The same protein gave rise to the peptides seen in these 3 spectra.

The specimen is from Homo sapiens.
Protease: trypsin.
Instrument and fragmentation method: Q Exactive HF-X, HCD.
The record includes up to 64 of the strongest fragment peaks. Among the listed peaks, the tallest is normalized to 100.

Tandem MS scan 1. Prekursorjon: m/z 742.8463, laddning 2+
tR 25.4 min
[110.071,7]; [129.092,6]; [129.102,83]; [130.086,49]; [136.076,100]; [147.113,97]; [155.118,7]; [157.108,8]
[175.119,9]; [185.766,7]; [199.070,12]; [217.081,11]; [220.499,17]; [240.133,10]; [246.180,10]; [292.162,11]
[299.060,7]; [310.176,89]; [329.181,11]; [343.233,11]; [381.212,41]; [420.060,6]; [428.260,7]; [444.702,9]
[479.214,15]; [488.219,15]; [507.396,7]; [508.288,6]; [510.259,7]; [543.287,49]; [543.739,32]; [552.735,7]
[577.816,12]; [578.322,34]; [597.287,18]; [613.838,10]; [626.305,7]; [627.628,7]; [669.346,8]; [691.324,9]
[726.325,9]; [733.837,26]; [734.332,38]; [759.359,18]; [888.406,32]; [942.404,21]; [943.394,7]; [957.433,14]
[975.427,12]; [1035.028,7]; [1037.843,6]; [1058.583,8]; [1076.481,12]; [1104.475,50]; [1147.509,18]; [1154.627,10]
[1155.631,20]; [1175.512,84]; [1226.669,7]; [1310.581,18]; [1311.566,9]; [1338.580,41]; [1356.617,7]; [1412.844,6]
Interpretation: RSIADSEESEAYK
Confidence: secure, 99%
Labelled peaks:
| m/z | ion |
|---|---|
| 136.076 | imm. Y |
| 147.113 | y1 |
| 310.176 | y2 |
| 1175.512 | b11 |
| 129.102 | y1-H2O |
| 1104.475 | b10 |
| 130.086 | y1-NH3 |
| 543.287 | b5 |
| 381.212 | y3 |
| 1338.580 | b12 |
| 734.332 | p-NH3²⁺ |
| 888.406 | b8 |
| 543.739 | b10-H2O²⁺ |
| 733.837 | p-H2O²⁺ |
| 942.404 | y8 |
| 759.359 | b7 |
| 1310.581 | y12-H2O |
| 597.287 | y5 |
| 479.214 | b9-H2O²⁺ |
| 488.219 | b9²⁺ |
| 957.433 | b9-H2O |
| 199.070 | internal SE-H2O |
| 975.427 | b9 |
| 1076.481 | a10 |
| 217.081 | internal SE |
| 292.162 | y2-H2O |
| 726.325 | y6 |
| 444.702 | b8²⁺ |
| 1311.566 | y12-NH3 |
| 552.735 | b10²⁺ |
| 428.260 | b4 |
| 510.259 | y4 |

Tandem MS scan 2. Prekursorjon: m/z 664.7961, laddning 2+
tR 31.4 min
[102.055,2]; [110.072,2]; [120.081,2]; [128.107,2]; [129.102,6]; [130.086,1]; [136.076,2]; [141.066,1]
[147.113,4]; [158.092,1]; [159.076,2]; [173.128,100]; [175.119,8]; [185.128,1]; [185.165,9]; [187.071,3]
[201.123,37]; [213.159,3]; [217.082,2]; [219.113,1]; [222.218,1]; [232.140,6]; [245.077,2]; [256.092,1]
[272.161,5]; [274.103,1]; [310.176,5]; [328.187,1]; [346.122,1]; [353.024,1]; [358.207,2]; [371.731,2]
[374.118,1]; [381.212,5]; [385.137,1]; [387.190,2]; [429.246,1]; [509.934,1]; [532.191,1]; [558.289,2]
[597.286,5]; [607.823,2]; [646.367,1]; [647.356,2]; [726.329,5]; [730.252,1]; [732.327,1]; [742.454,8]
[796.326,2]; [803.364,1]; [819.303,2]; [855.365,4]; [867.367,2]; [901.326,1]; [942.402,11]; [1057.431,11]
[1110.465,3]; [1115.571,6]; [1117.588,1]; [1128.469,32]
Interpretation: SIADSEESEAYK
Confidence: secure, 99%
Labelled peaks:
| m/z | ion |
|---|---|
| 173.128 | a2 |
| 201.123 | b2 |
| 1128.469 | y10 |
| 1057.431 | y9 |
| 942.402 | y8 |
| 129.102 | y1-H2O |
| 726.329 | y6 |
| 310.176 | y2 |
| 381.212 | y3 |
| 597.286 | y5 |
| 272.161 | b3 |
| 147.113 | y1 |
| 855.365 | y7 |
| 187.071 | internal AD |
| 1110.465 | y10-H2O |
| 136.076 | imm. Y |
| 159.076 | internal AD-CO |
| 217.082 | internal SE |
| 102.055 | imm. E |
| 387.190 | b4 |
| 130.086 | y1-NH3 |
| 274.103 | internal ADS |
| 256.092 | internal ADS-H2O |
| 185.128 | internal IA |
| 346.122 | internal SEE |

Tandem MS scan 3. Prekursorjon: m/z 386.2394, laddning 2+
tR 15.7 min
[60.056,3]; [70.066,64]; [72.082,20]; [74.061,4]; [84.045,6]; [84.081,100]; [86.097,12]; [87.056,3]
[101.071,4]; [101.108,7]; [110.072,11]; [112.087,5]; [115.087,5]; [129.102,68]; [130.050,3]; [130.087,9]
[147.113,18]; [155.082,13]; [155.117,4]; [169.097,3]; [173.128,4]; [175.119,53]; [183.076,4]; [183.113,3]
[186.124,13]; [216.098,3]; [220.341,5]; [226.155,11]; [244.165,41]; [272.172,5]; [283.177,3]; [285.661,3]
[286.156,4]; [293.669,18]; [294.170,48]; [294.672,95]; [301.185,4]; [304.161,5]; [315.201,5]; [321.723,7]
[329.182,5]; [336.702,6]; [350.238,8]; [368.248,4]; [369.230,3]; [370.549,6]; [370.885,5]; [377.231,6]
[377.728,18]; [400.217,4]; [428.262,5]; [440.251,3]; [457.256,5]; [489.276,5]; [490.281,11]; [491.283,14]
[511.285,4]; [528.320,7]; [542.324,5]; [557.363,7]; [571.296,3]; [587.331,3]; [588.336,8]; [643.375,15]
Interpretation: KTNLAPK
Confidence: secure, 98%
Labelled peaks:
| m/z | ion |
|---|---|
| 84.081 | imm. K-NH3 |
| 129.102 | y1-H2O |
| 70.066 | imm. P |
| 244.165 | y2 |
| 147.113 | y1 |
| 377.728 | p-NH3²⁺ |
| 643.375 | y6 |
| 86.097 | imm. L/I |
| 226.155 | y2-H2O |
| 130.087 | y1-NH3 |
| 528.320 | b5 |
| 101.108 | a1 |
| 377.231 | p-H2O²⁺ |
| 329.182 | internal TNL |
| 315.201 | y3 |
| 542.324 | y5 |
| 400.217 | internal TNLA |
| 74.061 | imm. T |
| 511.285 | b5-NH3 |
| 87.056 | imm. N |
| 440.251 | b4-NH3 |

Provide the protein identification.
Replication termination factor 2 (RTF2, Q9BY42).

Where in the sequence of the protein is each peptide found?
KTNLAPK (239-245), RSIADSEESEAYK (267-279), SIADSEESEAYK (268-279).

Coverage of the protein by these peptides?
covered=20; length=306 residues; coverage=7%